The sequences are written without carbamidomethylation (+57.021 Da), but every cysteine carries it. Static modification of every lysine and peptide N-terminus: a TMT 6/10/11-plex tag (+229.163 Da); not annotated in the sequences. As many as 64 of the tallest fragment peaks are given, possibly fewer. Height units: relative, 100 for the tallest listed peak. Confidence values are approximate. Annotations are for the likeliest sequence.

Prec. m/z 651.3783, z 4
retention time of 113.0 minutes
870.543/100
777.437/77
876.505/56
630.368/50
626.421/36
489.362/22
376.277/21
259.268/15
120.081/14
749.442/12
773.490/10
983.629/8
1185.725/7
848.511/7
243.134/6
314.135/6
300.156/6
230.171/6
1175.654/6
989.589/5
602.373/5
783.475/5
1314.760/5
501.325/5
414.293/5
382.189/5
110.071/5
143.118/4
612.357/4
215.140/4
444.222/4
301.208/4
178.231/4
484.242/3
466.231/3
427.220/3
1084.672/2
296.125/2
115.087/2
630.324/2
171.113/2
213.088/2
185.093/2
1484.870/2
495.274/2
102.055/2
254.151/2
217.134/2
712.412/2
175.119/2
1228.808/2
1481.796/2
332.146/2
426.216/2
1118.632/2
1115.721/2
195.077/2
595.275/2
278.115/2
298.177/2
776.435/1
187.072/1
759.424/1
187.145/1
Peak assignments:
376.277 y1+
489.362 y2+
626.421 y3+
773.490 y4+
870.543 y5+
983.629 y6+
1084.672 y7+
1185.725 y8+
1314.760 y9+
1484.870 y11+
301.208 b1+
414.293 b2+
501.325 b3+
630.368 b4+
777.437 b5+
876.505 b6+
989.589 b7+
1118.632 b8+
1175.654 b9+
612.357 b4-H2O+
759.424 b5-H2O+
602.373 a4+
749.442 a5+
848.511 a6+
143.118 int GI-CO
171.113 int GI
187.072 int EG
187.145 int TI-CO
215.140 int TI
243.134 int IE
300.156 int IEG
314.135 int ETT-H2O
332.146 int ETT
382.189 int PFH
495.274 int IPFH
102.055 imm. E
110.071 imm. H
120.081 imm. F
230.171 whole tag
Candidate sequences:
1. ALSEFVIEGIETTIPFHLK	very strong
Mods: only the fixed ones
Chemical formula: C117[13C]8H198N24[15N]2O33
Monoisotopic mass: 2601.4824 Da
Precursor mass error: +0.7 ppm
Matched intensity: 88%
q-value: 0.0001
Protein match: Biotin carboxylase 1 (accC1, P49787)
Location: 407-425

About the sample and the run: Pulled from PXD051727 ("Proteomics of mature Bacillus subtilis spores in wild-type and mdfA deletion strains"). Sample: Bacillus subtilis PY79. Sample conditions: strain: PY79; material: mature spores; extract: high pH reversed-phase peptide fraction; fraction: 6. Peptides were produced with trypsin as the protease. Mass spectrometer: Orbitrap Fusion.